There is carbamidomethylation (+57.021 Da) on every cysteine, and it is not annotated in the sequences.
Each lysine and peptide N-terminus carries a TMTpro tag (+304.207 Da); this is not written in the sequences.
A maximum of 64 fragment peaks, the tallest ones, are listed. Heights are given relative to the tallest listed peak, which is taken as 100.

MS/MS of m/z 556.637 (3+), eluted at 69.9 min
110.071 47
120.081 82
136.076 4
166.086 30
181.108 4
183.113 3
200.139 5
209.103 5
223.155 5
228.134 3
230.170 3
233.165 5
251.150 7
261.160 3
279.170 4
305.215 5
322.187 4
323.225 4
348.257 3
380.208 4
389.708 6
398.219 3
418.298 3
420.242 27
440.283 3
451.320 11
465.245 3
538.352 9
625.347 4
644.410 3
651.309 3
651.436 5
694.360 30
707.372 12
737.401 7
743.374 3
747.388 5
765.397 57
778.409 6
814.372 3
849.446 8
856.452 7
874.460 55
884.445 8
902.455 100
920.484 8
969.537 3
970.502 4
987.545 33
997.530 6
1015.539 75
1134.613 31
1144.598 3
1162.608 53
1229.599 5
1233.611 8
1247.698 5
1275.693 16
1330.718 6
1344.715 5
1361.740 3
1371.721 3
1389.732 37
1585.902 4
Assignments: y1 +F = 166.09; y2 +I = 279.17; b1 +D = 420.24; b3 +HH = 694.36; b4 +A = 765.40; b5 +H = 902.46; b6 +L = 1015.54; b7 +F = 1162.61; b8 +L = 1275.69; b9 +N = 1389.73; y2-H2O = 261.16; b4-H2O = 747.39; b5-H2O = 884.45; b6-H2O = 997.53; b7-H2O = 1144.60; b9-H2O = 1371.72; a4 = 737.40; a5 = 874.46; a6 = 987.55; a7 = 1134.61; a8 = 1247.70; a9 = 1361.74; internal-HA-CO = 181.11; internal-LN-CO = 200.14; internal-HA = 209.10; internal-HL-CO = 223.16; internal-LN = 228.13; internal-HL = 251.15; internal-AHL = 322.19; internal-HLF = 398.22; Imm-H = 110.07; Imm-F = 120.08; whole tag = 305.22
Shortlist:
#1 DHHAHLFLNIF | 99%
Elemental formula: C73[13C]7H115N19[15N]2O18
Calculated monoisotopic mass: 1666.8905 Da
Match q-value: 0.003
From protein: 4-aminobutyrate aminotransferase, mitochondrial (Abat, P50554)
Taxon: Rattus norvegicus
Observed mass: 1666.889 Da
Peptide ends: one end was not made by the enzyme
Order not fixed by the main ion series: none

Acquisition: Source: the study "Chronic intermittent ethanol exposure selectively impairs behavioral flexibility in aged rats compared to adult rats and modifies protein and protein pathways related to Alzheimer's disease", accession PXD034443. Sample source (organism): Rattus norvegicus. Recorded for this sample: material: hippocampus; time: aged (70 weeks old at start); tmt mix: ethanol gavage and water gavage rats; fraction: 9. The proteins underwent trypsin digestion. Instrument = Q Exactive HF.